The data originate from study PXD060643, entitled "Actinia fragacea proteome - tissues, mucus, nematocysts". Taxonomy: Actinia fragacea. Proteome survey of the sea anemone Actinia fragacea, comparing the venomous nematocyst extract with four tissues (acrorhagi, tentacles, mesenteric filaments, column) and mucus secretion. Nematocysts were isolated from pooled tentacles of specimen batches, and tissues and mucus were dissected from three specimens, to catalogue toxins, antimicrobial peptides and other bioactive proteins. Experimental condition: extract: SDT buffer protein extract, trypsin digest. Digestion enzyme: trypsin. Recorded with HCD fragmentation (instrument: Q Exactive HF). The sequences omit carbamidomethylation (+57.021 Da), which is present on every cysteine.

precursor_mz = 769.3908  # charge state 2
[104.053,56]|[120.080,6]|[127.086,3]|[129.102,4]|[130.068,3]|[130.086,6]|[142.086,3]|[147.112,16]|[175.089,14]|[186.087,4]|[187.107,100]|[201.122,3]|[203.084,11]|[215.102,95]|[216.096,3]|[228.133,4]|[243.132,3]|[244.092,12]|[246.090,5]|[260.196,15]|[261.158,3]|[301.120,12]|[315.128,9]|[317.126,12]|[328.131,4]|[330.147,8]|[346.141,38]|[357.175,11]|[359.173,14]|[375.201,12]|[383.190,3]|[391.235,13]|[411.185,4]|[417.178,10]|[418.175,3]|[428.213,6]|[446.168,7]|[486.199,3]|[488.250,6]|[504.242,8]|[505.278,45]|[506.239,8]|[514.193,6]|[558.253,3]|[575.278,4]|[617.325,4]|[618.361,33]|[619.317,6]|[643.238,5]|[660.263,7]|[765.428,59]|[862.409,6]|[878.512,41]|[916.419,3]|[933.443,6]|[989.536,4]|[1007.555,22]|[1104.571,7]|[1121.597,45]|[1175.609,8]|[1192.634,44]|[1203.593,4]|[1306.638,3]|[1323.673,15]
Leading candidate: DVMANELFINMLK
Match confidence: 99%
Lower-ranked matches: none close
PTMs: none
Error: -0.6 ppm
Explained intensity: 91%
Backbone bonds with an ion: 11 of 12
Cleavage: one end was not made by the enzyme
Explained peaks: 104.05 is M immonium, 120.08 is F immonium, 129.10 is y1-H2O+, 130.09 is y1-NH3+, 147.11 is y1+, 175.09 is internal-MA-CO, 186.09 is internal-AN, 187.11 is a2+, 203.08 is internal-MA, 215.10 is b2+, 216.10 is internal-NE-CO, 228.13 is internal-IN, 243.13 is internal-EL, 244.09 is internal-NE, 246.09 is internal-NM, 260.20 is y2+, 261.16 is internal-LF, 315.13 is internal-ANE, 317.13 is internal-MAN, 328.13 is b3-H2O+, 346.14 is b3+, 357.18 is internal-NEL, 359.17 is internal-INM, 375.20 is internal-FIN, 391.24 is y3+, 417.18 is b4+, 428.21 is internal-ANEL, 446.17 is internal-MANE, 488.25 is y4-NH3+, 504.24 is internal-NELF, 505.28 is y4+, 506.24 is internal-FINM, 514.19 is b5-NH3+, 618.36 is y5+, 643.24 is b6-NH3+, 660.26 is b6+, 765.43 is y6+, 878.51 is y7+, 989.54 is y8-H2O+, 1007.56 is y8+, 1104.57 is y9-NH3+, 1121.60 is y9+, 1175.61 is y10-NH3+, 1192.63 is y10+, 1306.64 is y11-NH3+, 1323.67 is y11+